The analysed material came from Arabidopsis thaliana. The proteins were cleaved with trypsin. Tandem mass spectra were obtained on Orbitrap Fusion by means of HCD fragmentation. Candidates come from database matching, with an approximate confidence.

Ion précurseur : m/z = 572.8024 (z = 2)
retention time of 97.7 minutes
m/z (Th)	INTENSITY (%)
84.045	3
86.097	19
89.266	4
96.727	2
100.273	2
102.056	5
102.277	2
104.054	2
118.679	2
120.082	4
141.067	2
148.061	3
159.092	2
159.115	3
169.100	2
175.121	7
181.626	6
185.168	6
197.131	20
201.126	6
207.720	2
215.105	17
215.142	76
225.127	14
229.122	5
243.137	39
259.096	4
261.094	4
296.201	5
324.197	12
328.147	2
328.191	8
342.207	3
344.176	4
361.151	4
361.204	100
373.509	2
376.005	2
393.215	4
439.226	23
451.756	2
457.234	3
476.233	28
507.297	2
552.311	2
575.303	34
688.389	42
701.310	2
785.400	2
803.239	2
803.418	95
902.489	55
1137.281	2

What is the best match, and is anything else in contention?
  ELVDLVDWR	0.99

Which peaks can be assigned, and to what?
y1 175.121
y2 361.204
y3 476.233
y4 575.303
y5 688.389
y6 803.418
y7 902.489
b2 243.137
b3 342.207
b4 457.234
y2-NH3 344.176
y6-H2O 785.400
b2-H2O 225.127
b3-H2O 324.197
b4-H2O 439.226
b5-H2O 552.311
a1 102.056
a2 215.142
internal DL-CO 201.126
internal VD 215.105
internal DL 229.122
internal LVD 328.191
Imm-E-H2O 84.045
Imm-L/I 86.097
Imm-W 159.092

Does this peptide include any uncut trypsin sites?
The peptide contains none.